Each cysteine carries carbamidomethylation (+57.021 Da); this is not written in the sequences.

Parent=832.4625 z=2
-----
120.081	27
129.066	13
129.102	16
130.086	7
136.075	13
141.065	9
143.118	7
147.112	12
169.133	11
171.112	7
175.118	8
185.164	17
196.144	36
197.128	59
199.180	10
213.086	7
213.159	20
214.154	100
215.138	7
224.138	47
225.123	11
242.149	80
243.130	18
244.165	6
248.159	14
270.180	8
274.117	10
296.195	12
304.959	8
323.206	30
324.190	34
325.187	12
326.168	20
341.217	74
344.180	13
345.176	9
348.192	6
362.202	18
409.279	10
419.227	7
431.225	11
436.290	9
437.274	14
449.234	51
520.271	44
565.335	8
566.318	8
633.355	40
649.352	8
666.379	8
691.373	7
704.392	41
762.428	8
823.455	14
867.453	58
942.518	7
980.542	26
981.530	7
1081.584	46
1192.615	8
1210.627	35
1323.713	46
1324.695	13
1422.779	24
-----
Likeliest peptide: QLVLETLYALASNTK, 0.99
PTMs: none; Elemental formula: C75H126N18O24; Monoisotopic mass: 1662.9192 Da; Precursor error: -5.3 ppm; Share of listed intensity explained: 81%; Cleavages seen: 13 of 14; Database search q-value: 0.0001; Protein: DnaJ heat shock protein family (Hsp40) member C13 (Dnajc13, D4AFX7); Location: 1836-1850; Taxon: Mus musculus; Precursor neutral mass: 1662.910 Da; Order not shown by the fragments: Q1-L2
Fragment matches:
147.112	y1
248.159	y2
362.202	y3
449.234	y4
520.271	y5
633.355	y6
704.392	y7
867.453	y8
980.542	y9
1081.584	y10
1210.627	y11
1323.713	y12
1422.779	y13
242.149	b2
341.217	b3
129.102	y1-H2O
130.086	y1-NH3
345.176	y3-NH3
431.225	y4-H2O
1192.615	y11-H2O
224.138	b2-H2O
225.123	b2-NH3
323.206	b3-H2O
324.190	b3-NH3
436.290	b4-H2O
437.274	b4-NH3
565.335	b5-H2O
566.318	b5-NH3
666.379	b6-H2O
942.518	b8-H2O
214.154	a2
823.455	precursor-H2O(2+)
185.164	LV-CO internal
197.128	TL-H2O internal
213.159	LV internal
215.138	TL internal
326.168	LET-H2O internal
344.180	LET internal
348.192	LYA internal
419.227	YALA internal
136.075	imm Y

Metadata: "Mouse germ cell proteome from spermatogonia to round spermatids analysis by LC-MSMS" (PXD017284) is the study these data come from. Organism: Mus musculus. Recorded for this sample: material: male germ cells; fraction: fraction 5. Peptides were generated by digestion with trypsin. The fragmentation method was HCD, and the measurements were made on Q Exactive HF.